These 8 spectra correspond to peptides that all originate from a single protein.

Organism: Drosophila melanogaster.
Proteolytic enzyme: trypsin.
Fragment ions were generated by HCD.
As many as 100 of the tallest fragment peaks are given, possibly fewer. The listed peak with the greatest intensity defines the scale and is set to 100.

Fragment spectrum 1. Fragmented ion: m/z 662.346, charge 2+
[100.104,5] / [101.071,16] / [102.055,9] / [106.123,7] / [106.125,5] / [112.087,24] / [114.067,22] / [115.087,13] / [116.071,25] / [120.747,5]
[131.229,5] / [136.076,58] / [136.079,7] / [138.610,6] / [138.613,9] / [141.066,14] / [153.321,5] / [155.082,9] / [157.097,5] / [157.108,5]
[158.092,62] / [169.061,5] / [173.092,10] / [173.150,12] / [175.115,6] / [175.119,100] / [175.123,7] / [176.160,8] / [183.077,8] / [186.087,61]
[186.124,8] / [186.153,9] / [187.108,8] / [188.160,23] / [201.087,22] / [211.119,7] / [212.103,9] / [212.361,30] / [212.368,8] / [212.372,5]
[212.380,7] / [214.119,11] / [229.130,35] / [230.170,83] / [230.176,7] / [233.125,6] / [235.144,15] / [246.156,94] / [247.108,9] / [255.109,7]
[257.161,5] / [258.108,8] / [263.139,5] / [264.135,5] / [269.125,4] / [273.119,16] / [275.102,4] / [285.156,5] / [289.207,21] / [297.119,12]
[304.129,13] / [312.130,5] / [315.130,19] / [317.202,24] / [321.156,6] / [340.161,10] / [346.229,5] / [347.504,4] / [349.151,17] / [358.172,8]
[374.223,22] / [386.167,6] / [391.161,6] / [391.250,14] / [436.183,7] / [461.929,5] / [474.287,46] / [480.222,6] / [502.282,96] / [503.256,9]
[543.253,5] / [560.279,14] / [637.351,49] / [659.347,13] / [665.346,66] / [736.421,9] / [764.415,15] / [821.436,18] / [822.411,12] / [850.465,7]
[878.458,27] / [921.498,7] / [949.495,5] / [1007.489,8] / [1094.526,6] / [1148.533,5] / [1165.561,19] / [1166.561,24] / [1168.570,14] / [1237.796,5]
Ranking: {"[TMT6plex]-SGQYVGGAEAR": "99%"}
Peak annotations: y1 at 175.119; y2 at 246.156; y5 at 503.256; y6 at 560.279; y7 at 659.347; y8 at 822.411; y10 at 1007.489; b1 at 317.202; b2 at 374.223; b3 at 502.282; b4 at 665.346; b5 at 764.415; b6 at 821.436; b7 at 878.458; b8 at 949.495; y1-H2O at 157.108; y1-NH3 at 158.092; y2-NH3 at 229.130; y3-NH3 at 358.172; y6-NH3 at 543.253; a1 at 289.207; a2 at 346.229; a3 at 474.287; a4 at 637.351; a5 at 736.421; a7 at 850.465; a8 at 921.498; internal-VG at 157.097; internal-AE-CO at 173.092; internal-AE-H2O at 183.077; internal-GQ at 186.087; internal-AE at 201.087; internal-VGG at 214.119; internal-YV-CO at 235.144; internal-GAE at 258.108; internal-YV at 263.139; internal-VGGA at 285.156; internal-GGAE at 315.130; internal-GQY at 349.151; immonium Q at 101.071; immonium E at 102.055; immonium R-NH3 at 112.087; immonium Y at 136.076; whole tag at 230.170

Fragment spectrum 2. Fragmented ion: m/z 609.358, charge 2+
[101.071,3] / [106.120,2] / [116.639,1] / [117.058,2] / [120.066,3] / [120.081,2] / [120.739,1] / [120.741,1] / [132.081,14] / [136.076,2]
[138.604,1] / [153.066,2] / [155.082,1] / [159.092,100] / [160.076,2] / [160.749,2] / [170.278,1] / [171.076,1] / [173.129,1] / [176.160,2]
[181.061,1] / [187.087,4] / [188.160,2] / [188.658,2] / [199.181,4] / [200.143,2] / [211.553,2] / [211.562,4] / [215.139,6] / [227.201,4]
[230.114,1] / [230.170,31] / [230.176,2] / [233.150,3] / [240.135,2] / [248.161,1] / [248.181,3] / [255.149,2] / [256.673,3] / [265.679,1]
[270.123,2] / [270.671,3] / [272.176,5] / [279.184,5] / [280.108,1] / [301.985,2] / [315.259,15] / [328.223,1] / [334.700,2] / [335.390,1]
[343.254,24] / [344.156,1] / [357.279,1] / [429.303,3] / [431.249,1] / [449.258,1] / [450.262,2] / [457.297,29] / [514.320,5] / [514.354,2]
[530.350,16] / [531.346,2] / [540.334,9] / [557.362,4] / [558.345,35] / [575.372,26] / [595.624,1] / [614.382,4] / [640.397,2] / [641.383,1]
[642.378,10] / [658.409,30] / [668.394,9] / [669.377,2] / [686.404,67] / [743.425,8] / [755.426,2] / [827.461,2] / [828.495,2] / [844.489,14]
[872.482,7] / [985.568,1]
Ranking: {"[TMT6plex]-INTQWLLT": "99%"}
Peak annotations: y1 at 120.066; y2 at 233.150; b1 at 343.254; b2 at 457.297; b3 at 558.345; b4 at 686.404; b5 at 872.482; b6 at 985.568; y2-H2O at 215.139; y3-H2O at 328.223; b3-H2O at 540.334; b4-H2O at 668.394; b4-NH3 at 669.377; a1 at 315.259; a2 at 429.303; a3 at 530.350; a4 at 658.409; a5 at 844.489; internal-TQ at 230.114; internal-NTQ at 344.156; immonium Q at 101.071; immonium W at 159.092; whole tag at 230.170

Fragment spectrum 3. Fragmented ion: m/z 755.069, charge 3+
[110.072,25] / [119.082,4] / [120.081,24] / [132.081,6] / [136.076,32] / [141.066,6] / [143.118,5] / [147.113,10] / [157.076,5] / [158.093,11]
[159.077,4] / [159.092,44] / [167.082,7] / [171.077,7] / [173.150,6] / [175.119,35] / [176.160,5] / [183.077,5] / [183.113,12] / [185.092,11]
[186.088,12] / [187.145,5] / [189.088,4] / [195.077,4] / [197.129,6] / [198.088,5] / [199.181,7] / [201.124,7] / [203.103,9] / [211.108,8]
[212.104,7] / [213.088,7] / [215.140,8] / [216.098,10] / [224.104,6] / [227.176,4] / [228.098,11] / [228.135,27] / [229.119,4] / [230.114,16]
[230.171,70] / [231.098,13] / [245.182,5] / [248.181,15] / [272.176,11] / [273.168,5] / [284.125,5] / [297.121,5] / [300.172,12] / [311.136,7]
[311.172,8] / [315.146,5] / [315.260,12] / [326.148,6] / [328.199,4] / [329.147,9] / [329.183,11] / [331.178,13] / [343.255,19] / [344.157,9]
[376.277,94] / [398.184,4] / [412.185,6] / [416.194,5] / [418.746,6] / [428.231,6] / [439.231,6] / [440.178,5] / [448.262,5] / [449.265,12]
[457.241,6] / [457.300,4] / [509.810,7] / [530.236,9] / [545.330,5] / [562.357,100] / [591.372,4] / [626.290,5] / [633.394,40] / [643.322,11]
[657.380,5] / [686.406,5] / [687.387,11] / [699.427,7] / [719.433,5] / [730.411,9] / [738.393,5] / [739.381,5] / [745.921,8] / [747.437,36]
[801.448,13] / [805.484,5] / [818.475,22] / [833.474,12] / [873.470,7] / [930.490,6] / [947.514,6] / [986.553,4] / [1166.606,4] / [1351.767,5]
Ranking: {"INTQWLLTSGTTEANAWK[TMT6plex]": "99%"}
Peak annotations: y1 at 376.277; y2 at 562.357; y3 at 633.394; y4 at 747.437; y5 at 818.475; y6 at 947.514; b2 at 228.135; b3 at 329.183; b4 at 457.241; b5 at 643.322; y2-NH3 at 545.330; y2-NH3^2 at 273.168; y4-NH3 at 730.411; y5-NH3 at 801.448; y6-NH3 at 930.490; b2-NH3 at 211.108; b3-H2O at 311.172; b4-H2O at 439.231; b5-NH3 at 626.290; b6-H2O at 738.393; b6-NH3 at 739.381; internal-NTQ-H2O at 326.148; internal-NTQ at 344.157; internal-TQW-H2O at 398.184; internal-TQW at 416.194; internal-QWL at 428.231; internal-NTQW at 530.236; immonium W at 159.092; whole tag at 230.171

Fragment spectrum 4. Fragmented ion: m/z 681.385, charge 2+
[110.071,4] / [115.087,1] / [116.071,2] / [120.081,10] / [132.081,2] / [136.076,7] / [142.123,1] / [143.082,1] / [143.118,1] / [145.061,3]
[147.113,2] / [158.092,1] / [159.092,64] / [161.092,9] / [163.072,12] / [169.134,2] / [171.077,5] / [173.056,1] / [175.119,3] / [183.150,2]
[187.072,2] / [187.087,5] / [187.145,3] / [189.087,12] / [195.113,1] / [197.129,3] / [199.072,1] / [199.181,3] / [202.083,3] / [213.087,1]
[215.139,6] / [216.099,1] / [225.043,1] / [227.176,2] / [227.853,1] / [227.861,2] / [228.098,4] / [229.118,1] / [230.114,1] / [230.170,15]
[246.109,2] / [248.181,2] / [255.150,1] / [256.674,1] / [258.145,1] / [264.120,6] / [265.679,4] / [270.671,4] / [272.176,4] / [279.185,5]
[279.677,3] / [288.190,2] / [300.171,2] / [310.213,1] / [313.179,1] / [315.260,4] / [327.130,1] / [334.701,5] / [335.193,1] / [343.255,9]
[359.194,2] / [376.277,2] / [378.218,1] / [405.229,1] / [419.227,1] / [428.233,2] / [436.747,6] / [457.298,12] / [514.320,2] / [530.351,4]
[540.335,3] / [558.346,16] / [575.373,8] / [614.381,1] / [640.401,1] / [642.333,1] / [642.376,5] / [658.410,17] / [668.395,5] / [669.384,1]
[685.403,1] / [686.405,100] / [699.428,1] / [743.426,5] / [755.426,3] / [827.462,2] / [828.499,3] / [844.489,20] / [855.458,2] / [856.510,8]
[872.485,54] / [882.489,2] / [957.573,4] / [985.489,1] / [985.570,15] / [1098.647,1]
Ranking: {"[TMT6plex]-INTQWLLTSG": "99%"}
Peak annotations: y2 at 163.072; y3 at 264.120; b1 at 343.255; b2 at 457.298; b3 at 558.346; b4 at 686.405; b5 at 872.485; b6 at 985.570; b7 at 1098.647; y2-H2O at 145.061; y3-H2O at 246.109; y4-H2O at 359.194; b3-H2O at 540.335; b4-H2O at 668.395; b4-NH3 at 669.384; b5-NH3 at 855.458; a1 at 315.260; a3 at 530.351; a4 at 658.410; a5 at 844.489; a6 at 957.573; internal-TS-CO at 161.092; internal-TS-H2O at 171.077; internal-LT-CO at 187.145; internal-TS at 189.087; internal-LT-H2O at 197.129; internal-LL-CO at 199.181; internal-LT at 215.139; internal-NT at 216.099; internal-LL at 227.176; internal-TQ at 230.114; internal-WL-CO at 272.176; internal-WL at 300.171; internal-QWL at 428.233; immonium W at 159.092; whole tag at 230.170

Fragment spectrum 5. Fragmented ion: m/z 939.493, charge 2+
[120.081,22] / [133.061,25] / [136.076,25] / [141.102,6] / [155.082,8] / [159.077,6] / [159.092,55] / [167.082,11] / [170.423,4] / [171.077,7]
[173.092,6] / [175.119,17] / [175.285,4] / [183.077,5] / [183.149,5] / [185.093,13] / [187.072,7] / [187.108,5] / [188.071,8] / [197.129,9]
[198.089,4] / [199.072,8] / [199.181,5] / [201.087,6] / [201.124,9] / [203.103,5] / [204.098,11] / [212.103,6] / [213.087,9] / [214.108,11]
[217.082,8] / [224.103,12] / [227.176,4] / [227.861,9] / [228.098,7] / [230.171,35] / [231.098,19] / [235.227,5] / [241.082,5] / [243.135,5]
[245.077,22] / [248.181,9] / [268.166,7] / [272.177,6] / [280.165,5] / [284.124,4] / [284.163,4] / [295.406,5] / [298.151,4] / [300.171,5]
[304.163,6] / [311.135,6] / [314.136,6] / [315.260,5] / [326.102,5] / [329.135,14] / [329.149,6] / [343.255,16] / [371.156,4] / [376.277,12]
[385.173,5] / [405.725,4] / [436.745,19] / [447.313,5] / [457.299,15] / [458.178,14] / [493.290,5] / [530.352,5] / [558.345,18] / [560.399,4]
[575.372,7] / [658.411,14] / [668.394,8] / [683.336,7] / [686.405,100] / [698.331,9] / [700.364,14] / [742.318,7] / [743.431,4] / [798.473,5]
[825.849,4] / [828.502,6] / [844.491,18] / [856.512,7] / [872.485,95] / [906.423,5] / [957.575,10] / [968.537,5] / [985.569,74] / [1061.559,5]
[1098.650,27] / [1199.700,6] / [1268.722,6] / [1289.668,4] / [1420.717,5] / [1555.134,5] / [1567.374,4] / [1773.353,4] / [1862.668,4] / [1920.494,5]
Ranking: {"[TMT6plex]-INTQWLLTSGTTEAN": "99%"}
Peak annotations: y1 at 133.061; y2 at 204.098; b1 at 343.255; b2 at 457.299; b3 at 558.345; b4 at 686.405; b5 at 872.485; b6 at 985.569; b7 at 1098.650; b8 at 1199.700; y2-NH3 at 187.072; b4-H2O at 668.394; b6-NH3 at 968.537; b9-H2O at 1268.722; a1 at 315.260; a3 at 530.352; a4 at 658.411; a5 at 844.491; a6 at 957.575; internal-GT at 159.077; internal-EA-CO at 173.092; internal-EA-H2O at 183.077; internal-TT-H2O at 185.093; internal-LL-CO at 199.181; internal-EA at 201.087; internal-TT at 203.103; internal-TE-H2O at 213.087; internal-LL at 227.176; internal-TE at 231.098; internal-WL-CO at 272.177; internal-WL at 300.171; immonium W at 159.092; whole tag at 230.171

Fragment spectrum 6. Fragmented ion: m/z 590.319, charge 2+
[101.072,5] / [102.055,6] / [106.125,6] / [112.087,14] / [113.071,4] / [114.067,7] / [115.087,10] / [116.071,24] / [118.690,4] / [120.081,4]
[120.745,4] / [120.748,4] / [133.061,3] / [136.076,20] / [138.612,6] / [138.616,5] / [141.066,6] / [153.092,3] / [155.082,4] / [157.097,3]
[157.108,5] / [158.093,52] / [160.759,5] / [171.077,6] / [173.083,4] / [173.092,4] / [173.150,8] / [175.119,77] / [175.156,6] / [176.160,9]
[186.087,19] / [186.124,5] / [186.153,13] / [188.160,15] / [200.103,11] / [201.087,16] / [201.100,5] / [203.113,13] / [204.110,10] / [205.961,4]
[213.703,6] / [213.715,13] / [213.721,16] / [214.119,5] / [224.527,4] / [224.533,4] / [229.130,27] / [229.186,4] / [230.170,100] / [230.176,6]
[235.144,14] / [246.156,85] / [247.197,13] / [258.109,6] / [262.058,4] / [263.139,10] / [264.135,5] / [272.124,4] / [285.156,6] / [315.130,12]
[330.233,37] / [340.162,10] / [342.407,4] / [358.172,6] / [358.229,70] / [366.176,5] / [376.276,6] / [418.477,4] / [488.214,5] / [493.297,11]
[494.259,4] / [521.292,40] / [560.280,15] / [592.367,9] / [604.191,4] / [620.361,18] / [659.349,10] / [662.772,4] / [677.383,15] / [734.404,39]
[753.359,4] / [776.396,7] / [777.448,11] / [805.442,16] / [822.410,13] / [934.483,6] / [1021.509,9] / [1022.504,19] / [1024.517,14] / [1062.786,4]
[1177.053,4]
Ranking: {"[TMT6plex]-QYVGGAEAR": "99%"}
Peak annotations: y1 at 175.119; y2 at 246.156; y6 at 560.280; y7 at 659.349; y8 at 822.410; b1 at 358.229; b2 at 521.292; b3 at 620.361; b4 at 677.383; b5 at 734.404; b6 at 805.442; b7 at 934.483; y1-H2O at 157.108; y1-NH3 at 158.093; y2-NH3 at 229.130; y3-NH3 at 358.172; a1 at 330.233; a2 at 493.297; a3 at 592.367; a6 at 777.448; internal-VG at 157.097; internal-AE-CO at 173.092; internal-GGA at 186.087; internal-AE at 201.087; internal-VGG at 214.119; internal-YV-CO at 235.144; internal-GAE at 258.109; internal-YV at 263.139; internal-AEA at 272.124; internal-VGGA at 285.156; internal-GGAE at 315.130; immonium Q at 101.072; immonium E at 102.055; immonium R-NH3 at 112.087; immonium Y at 136.076; whole tag at 230.170

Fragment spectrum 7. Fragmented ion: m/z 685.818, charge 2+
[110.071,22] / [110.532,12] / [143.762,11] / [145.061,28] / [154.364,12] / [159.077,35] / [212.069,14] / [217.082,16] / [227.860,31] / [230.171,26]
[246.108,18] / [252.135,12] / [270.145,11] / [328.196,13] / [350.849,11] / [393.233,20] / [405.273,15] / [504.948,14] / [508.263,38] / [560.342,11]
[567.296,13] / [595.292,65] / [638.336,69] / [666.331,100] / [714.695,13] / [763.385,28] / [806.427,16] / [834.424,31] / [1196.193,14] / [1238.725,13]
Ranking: {"[TMT6plex]-YDSAPATDGSGT": "99%"}
Peak annotations: b1 at 393.233; b2 at 508.263; b3 at 595.292; b4 at 666.331; b5 at 763.385; b6 at 834.424; y2-H2O at 159.077; y3-H2O at 246.108; a3 at 567.296; a4 at 638.336; a6 at 806.427; internal-GS at 145.061; internal-TD at 217.082; internal-PAT-H2O at 252.135; internal-PAT at 270.145; whole tag at 230.171

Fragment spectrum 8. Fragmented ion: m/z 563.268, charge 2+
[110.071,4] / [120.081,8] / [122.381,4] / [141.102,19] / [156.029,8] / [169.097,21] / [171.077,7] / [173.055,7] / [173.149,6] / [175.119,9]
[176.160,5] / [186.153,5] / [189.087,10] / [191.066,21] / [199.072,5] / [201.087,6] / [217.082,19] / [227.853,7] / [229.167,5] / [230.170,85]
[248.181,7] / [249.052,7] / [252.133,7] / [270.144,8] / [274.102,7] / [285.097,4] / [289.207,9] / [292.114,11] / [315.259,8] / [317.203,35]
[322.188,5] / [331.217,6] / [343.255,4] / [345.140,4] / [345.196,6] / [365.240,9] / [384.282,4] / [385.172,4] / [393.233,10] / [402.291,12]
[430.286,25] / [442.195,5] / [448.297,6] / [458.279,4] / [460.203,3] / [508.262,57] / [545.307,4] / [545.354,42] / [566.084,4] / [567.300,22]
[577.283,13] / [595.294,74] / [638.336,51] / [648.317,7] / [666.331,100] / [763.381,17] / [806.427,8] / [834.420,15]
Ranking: {"[TMT6plex]-YDSAPATDG": "99%"}
Peak annotations: y2 at 191.066; y3 at 292.114; y5 at 460.203; b1 at 393.233; b2 at 508.262; b3 at 595.294; b4 at 666.331; b5 at 763.381; b6 at 834.420; y2-H2O at 173.055; y3-H2O at 274.102; y4-H2O at 345.140; y5-H2O at 442.195; b3-H2O at 577.283; b4-H2O at 648.317; a1 at 365.240; a3 at 567.300; a4 at 638.336; a6 at 806.427; internal-AP-CO at 141.102; internal-AP at 169.097; internal-TD-CO at 189.087; internal-TD-H2O at 199.072; internal-TD at 217.082; internal-PAT-H2O at 252.133; internal-PAT at 270.144; internal-PATD at 385.172; whole tag at 230.170

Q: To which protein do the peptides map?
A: Streptavidin (P22629, Streptomyces avidinii).

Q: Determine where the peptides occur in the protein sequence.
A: YDSAPATDG (84-92), YDSAPATDGSGT (84-95), SGQYVGGAEAR (117-127), QYVGGAEAR (119-127), INTQWLLT (128-135), INTQWLLTSG (128-137), INTQWLLTSGTTEAN (128-142), INTQWLLTSGTTEANAWK (128-145).

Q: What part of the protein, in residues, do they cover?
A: 22%, that is 41 of 183 residues.